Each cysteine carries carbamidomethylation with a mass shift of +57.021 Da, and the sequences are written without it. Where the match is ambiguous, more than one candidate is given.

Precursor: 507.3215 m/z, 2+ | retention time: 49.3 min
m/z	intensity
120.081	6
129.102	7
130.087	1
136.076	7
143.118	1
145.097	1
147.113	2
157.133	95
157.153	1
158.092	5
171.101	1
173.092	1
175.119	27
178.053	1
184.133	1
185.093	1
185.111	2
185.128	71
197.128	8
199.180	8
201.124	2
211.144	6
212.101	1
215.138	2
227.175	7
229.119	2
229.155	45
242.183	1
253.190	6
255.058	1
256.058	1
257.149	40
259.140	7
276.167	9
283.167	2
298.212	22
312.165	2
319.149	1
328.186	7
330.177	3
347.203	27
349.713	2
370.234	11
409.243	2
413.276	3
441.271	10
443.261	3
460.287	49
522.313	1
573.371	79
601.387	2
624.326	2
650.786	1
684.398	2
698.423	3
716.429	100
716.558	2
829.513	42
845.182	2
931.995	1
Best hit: ALIE[Methyl]ILATR
Match confidence: 90%
Monoisotopic mass: 1012.6281 Da; Error: +0.4 ppm; Explained intensity: 88%; Bond coverage: 7 of 8; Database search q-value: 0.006; Protein: Annexin A6 (ANXA6, P08133); Residues: 457-465; Organism: Homo sapiens
What each peak is:
716.429  y6
157.133  a2
573.371  y5
185.128  b2
460.287  y4
229.155  internal IE[Methyl]-CO
829.513  y7
257.149  internal IE[Methyl]
175.119  y1
347.203  y3
298.212  b3
370.234  internal LIE[Methyl]
441.271  b4
276.167  y2
199.180  internal LI-CO
227.175  internal LI
259.140  y2-NH3
158.092  y1-NH3
330.177  y3-NH3
698.423  y6-H2O
443.261  y4-NH3
413.276  a4
349.713  y6-H2O^2
173.092  internal AT
145.097  internal AT-CO

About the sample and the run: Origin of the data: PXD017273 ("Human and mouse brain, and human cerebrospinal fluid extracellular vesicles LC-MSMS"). Species in the dataset: Homo sapiens and Mus musculus. Conditions of this sample: material: cerebrospinal fluid extracellular vesicles; extract: phosphatidylserine affinity capture (MagCapture), in-gel digestion. Protein cleavage by trypsin. Acquisition: HCD on Q Exactive HF.